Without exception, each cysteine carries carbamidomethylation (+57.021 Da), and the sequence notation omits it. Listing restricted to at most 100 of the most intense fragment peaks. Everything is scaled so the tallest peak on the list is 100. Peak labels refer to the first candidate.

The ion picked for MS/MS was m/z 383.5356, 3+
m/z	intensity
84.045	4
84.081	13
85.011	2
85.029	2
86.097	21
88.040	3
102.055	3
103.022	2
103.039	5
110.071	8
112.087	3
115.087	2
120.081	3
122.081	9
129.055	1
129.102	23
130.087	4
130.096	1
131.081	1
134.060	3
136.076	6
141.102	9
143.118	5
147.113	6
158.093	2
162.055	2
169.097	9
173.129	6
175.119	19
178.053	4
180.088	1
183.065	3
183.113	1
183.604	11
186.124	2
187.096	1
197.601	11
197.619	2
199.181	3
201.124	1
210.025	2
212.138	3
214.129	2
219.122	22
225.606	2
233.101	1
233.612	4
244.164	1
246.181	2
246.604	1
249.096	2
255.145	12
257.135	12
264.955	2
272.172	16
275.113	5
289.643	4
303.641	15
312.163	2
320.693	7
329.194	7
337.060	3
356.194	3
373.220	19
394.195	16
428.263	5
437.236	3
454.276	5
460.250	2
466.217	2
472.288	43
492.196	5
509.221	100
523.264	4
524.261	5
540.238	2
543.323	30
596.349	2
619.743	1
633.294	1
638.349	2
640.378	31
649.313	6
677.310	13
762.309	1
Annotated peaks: y1 (175.119); y2 (272.172); y3 (373.220); y4 (472.288); y5 (543.323); y6 (640.378); y6^2 (320.693); b2 (257.135); b3 (394.195); b3^2 (197.601); b4 (509.221); b5^2 (303.641); b6 (677.310); y1-NH3 (158.093); y2-NH3 (255.145); y3-NH3 (356.194); y4-H2O (454.276); b4-NH3 (492.196); b4-NH3^2 (246.604); a6 (649.313); internal PA-CO (141.102); internal PA (169.097); internal VT-CO (173.129); internal VT-H2O (183.113); internal VT (201.124); D immonium (88.040); H immonium (110.071); R-NH3 immonium (112.087)
Putative peptide: [Carbamyl]-GRHDPAVTPR (very likely, 90%)
Modified residues: carbamylation on the N-terminus | Chemical formula: C47H77N19O15 | Monoisotopic mass: 1147.5847 Da | Error: +0.3 ppm | Bonds covered: 8 of 9 | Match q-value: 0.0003 | Protein match: Chorismate synthase ARO2 (ARO2, P28777) | Precursor neutral mass: 1147.585 Da

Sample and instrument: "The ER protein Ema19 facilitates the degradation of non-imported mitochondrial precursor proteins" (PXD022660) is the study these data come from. Organisms in this study: Chlamydomonas reinhardtii and Saccharomyces cerevisiae. Experimental condition: material: cell lysate; medium: full medium with 2% glucose; extract: GFP-Trap co-immunoprecipitation, on-bead tryptic digest. The protease here was trypsin. MS used: Q Exactive HF. Multiply charged fragments may be listed at their singly charged m/z, since the data were charge-deconvoluted.